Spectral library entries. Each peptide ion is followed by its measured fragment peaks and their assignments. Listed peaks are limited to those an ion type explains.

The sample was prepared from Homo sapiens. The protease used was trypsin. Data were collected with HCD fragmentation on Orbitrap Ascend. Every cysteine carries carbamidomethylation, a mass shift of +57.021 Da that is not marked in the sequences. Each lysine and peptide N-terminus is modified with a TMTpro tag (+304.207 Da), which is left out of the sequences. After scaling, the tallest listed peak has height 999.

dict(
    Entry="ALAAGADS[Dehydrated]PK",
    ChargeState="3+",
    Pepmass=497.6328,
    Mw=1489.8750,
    peaks=[(139.0864,53,"internal-S[Dehydrated]P-28"),(143.0813,10,"internal-AA"),(167.0812,327,"internal-S[Dehydrated]P"),(200.1027,24,"internal-AAG"),(274.6897,173,"y2^2+"),(282.1083,10,"internal-DS[Dehydrated]P"),(305.2136,118,"cleaved tag"),(309.2004,88,"y3^2+"),(348.2561,50,"a1"),(366.7138,523,"y4^2+"),(376.2510,313,"b1"),(402.2321,12,"y5^2+"),(430.7430,55,"y6^2+"),(451.3195,619,"y1"),(461.3400,39,"a2"),(466.2616,25,"y7^2+"),(489.3351,553,"b2"),(491.6279,40,"parent-18^3+"),(532.3772,49,"a3"),(548.3721,122,"y2"),(560.3723,999,"b3"),(603.4147,28,"a4"),(617.3942,42,"y3"),(631.4094,303,"b4"),(660.4367,13,"a5"),(688.4309,747,"b5"),(714.4111,19,"y4-18"),(715.3957,17,"y4-17"),(731.4734,88,"a6"),(732.4205,555,"y4"),(759.4675,198,"b6"),(803.4581,44,"y5"),(860.4788,154,"y6"),(874.4972,12,"b7"),(931.5153,52,"y7"),(1002.5519,15,"y8")]
)
Confidence: 90%

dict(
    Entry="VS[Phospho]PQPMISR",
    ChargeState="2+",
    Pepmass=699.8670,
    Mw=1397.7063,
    peaks=[(158.0928,10,"y1-17"),(175.1193,47,"y1"),(201.1061,15,"internal-PM-28"),(229.1011,20,"internal-PM"),(245.1248,12,"y2-17"),(262.1515,19,"y2"),(305.2147,21,"cleaved tag"),(342.1855,12,"internal-PMI"),(376.2888,28,"a1"),(404.2840,50,"b1"),(473.3057,208,"b2-98"),(586.3030,25,"y5-17"),(603.3297,104,"y5"),(650.8734,999,"parent-98^2+"),(690.8577,25,"parent-18^2+"),(796.3951,42,"b4"),(810.4316,18,"y7-18"),(828.4407,377,"y7"),(897.4631,47,"y8-98"),(926.5125,15,"b6-98")]
)
Confidence: 90%